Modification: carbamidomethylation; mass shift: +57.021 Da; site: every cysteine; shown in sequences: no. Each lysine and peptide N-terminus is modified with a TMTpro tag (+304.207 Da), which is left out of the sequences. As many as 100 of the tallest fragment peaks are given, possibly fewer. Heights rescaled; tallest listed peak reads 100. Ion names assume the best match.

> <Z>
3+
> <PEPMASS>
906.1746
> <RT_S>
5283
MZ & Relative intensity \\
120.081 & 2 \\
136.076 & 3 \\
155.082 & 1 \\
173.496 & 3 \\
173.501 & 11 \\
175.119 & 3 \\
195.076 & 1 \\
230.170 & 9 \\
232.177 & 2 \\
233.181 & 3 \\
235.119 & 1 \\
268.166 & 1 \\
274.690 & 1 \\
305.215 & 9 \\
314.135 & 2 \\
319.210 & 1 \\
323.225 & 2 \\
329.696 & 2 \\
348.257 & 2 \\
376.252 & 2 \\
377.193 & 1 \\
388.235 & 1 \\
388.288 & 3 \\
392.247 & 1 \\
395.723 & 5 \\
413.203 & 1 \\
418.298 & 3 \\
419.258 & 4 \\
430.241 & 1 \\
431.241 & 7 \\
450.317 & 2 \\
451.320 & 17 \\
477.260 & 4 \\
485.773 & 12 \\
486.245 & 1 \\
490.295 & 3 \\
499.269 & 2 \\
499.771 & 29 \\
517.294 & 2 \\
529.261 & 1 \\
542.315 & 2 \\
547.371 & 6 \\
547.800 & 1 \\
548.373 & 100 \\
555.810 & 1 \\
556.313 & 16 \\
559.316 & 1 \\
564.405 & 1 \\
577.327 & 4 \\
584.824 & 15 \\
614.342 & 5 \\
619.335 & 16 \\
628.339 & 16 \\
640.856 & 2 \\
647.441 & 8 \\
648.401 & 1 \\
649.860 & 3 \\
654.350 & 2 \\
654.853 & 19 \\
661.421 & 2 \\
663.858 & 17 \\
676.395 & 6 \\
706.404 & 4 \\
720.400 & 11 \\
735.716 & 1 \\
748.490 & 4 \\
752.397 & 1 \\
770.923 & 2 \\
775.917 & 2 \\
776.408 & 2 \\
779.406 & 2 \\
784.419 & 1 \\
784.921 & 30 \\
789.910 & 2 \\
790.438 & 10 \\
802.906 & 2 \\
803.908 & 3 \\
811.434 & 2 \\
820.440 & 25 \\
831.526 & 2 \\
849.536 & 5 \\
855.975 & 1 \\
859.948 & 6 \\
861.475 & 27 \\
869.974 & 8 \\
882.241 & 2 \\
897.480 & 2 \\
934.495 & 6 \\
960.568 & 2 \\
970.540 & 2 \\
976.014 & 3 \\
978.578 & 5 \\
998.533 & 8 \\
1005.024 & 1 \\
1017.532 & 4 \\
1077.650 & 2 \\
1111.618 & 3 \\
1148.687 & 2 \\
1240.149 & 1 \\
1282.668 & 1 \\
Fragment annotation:
274.69 y2²⁺
305.22 intact tag
419.26 b1
451.32 y1
490.30 b2
499.77 b7²⁺
547.80 b8-NH3²⁺
548.37 y2
556.31 b8²⁺
559.32 b3-H2O
577.33 b3
584.82 b9²⁺
619.34 b10-H2O²⁺
628.34 b10²⁺
647.44 y3
648.40 a4
654.85 b11-H2O²⁺
663.86 b11²⁺
676.40 b4
720.40 b12²⁺
748.49 y4
775.92 b13-H2O²⁺
776.41 b13-NH3²⁺
784.92 b13²⁺
790.44 b5
811.43 b14-H2O²⁺
820.44 b14²⁺
831.53 y5-H2O
849.54 y5
861.48 b6
869.97 b15²⁺
934.50 b16²⁺
960.57 y6-H2O
970.54 a7
976.01 b17-H2O²⁺
978.58 y6
998.53 b7
1077.65 y7
1111.62 b8
1148.69 y8
Best candidate: NASVNAHLGSALEAVETTVPK (prob. 0.99)
Molecular formula: C106[13C]14H200N28[15N]4O38
Calculated monoisotopic mass: 2715.5052 Da
Explained intensity: 73%
Backbone bonds with an ion: 20 of 20
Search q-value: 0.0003
From protein: Tyrosine-protein kinase BAZ1B (Baz1b, A6J0E2)
Residues: 962-982
Residues whose order the peaks leave open: none

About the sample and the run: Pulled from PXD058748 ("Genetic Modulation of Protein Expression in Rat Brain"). Sample organism: Rattus norvegicus. Proteins were cut into peptides with trypsin. Run on Orbitrap Fusion, fragmented with HCD.